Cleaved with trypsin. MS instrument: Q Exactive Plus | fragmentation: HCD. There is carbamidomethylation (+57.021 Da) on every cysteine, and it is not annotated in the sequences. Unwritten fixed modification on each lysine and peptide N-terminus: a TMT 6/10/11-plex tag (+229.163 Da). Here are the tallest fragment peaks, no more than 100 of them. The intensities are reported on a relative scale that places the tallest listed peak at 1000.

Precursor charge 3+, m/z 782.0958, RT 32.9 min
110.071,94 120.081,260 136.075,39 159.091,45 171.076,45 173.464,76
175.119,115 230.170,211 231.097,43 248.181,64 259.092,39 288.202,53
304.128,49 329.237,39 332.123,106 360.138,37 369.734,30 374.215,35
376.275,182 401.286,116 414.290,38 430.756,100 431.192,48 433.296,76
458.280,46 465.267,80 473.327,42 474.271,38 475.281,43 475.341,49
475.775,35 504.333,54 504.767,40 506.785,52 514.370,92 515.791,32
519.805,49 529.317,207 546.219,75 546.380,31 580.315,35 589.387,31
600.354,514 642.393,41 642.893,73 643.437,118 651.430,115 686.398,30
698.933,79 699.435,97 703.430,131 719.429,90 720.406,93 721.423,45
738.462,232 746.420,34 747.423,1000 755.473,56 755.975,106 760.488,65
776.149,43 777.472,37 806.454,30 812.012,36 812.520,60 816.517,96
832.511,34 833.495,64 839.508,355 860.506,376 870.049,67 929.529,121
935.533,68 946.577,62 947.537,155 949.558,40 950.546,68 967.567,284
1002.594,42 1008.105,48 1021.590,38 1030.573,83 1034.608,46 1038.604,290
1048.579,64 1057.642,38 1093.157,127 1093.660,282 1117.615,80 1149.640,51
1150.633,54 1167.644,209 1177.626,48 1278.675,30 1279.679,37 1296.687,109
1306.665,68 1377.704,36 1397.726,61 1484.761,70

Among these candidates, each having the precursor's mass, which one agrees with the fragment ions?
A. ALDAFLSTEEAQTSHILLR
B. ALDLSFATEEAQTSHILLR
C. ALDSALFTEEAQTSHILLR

A fits best. Matched b and y fragment ions: 25 for A, 22 for B and 21 for C.

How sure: almost certain, 99%
Ion assignments:
mz,ion
747.423,b5
600.354,b4
860.506,b6
839.508,y7
1038.604,y9
967.567,y8
120.081,imm F
738.462,y6
230.170,intact tag
1167.644,y10
529.317,b3
947.537,b7
929.529,b7-H2O
401.286,y3
175.119,y1
651.430,y5
1296.687,y11
110.071,imm H
514.370,y4
719.429,a5
1030.573,b8-H2O
1484.761,y13
950.546,y8-NH3
1306.665,b10
1048.579,b8
1397.726,y12
1150.633,y10-H2O 13C
288.202,y2
1149.640,y10-H2O
519.805,y9^2+
1177.626,b9
231.097,int(TE)
475.281,y8-H2O^2+
949.558,y8-H2O
259.092,int(EE)
414.290,b2
360.138,int(TEE)
1279.679,y11-H2O 13C
1377.704,b11
475.775,y8-NH3^2+
832.511,a6
1278.675,y11-H2O
369.734,y6^2+